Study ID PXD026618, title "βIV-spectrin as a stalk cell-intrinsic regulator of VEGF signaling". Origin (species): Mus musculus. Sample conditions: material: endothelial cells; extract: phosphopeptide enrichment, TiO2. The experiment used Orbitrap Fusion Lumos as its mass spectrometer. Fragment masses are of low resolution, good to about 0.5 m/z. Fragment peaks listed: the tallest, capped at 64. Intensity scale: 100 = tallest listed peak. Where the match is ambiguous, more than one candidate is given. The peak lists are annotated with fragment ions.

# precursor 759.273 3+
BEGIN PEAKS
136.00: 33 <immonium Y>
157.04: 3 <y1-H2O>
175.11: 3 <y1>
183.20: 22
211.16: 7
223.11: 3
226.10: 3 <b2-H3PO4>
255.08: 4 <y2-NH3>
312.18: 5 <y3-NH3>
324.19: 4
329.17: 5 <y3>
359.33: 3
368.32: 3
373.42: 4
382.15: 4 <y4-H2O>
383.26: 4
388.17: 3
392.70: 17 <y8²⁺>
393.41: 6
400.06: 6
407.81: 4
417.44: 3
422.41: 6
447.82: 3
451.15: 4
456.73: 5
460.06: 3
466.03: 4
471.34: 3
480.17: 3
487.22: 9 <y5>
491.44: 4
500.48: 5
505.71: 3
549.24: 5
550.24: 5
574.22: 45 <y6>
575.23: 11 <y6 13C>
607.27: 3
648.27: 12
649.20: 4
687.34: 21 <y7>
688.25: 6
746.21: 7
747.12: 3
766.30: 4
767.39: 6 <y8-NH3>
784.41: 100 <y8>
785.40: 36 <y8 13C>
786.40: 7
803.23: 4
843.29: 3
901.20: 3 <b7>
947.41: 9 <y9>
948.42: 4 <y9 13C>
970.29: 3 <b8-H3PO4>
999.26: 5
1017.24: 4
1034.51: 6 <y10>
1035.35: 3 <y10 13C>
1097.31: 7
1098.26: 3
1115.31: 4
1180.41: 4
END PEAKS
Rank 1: S(+79.97)RS(+79.97)S(+79.97)SVGS(+79.97)SSSYPISSAGPR - 0.30; else S(+79.97)RS(+79.97)S(+79.97)SVGSSS(+79.97)SYPISSAGPR - 0.20; else S(+79.97)RS(+79.97)S(+79.97)SVGSS(+79.97)SSYPISSAGPR - 0.20; else S(+79.97)RS(+79.97)SS(+79.97)VGSSSS(+79.97)YPISSAGPR - 0.10
Measured neutral mass: 2274.797 Da